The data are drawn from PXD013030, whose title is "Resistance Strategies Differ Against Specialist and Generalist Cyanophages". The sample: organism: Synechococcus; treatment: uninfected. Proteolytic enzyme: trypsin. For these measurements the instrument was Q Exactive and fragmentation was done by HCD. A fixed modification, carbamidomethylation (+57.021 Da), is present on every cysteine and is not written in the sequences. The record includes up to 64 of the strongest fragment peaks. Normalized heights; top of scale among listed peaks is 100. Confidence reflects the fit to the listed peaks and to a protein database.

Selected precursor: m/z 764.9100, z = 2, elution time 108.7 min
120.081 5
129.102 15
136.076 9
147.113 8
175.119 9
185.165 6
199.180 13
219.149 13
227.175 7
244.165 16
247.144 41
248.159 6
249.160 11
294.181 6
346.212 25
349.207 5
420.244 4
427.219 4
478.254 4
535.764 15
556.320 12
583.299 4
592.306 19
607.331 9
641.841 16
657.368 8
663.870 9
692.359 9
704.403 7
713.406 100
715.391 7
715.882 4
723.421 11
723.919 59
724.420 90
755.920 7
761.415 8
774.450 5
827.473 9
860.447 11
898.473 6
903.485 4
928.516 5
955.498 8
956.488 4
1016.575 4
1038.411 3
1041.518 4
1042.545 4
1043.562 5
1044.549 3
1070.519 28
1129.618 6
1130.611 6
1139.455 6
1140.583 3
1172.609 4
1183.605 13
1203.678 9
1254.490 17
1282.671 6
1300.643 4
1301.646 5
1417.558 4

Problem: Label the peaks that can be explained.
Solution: 147.113 y1 +K | 248.159 y2 +T | 349.207 y3 +T | 420.244 y4 +A | 761.415 y8 | 898.473 y9 +H | 955.498 y10 +G | 478.254 y10++ | 1070.519 y11 +N[+0.9840] | 535.764 y11++ | 1183.605 y12 +I | 592.306 y12++ | 1282.671 y13 +V | 641.841 y13++ | 247.144 b2 +VF | 346.212 b3 +V | 129.102 y1-H2O | 583.299 y12-H2O++ | 219.149 a2 | 120.081 immonium F

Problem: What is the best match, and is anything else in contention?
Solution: VFVIN[+0.9840]GHGGNIATTK
Match confidence: confident, 99%
Other contenders: nothing close

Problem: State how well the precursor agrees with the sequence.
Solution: The theoretical value, m/z 764.9095, yields a relative error of +0.6 ppm.

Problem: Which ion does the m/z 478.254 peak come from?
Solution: The signal at m/z 478.254 is annotated y10++: the last 10 residues (GHGGNIATTK), charge 2+.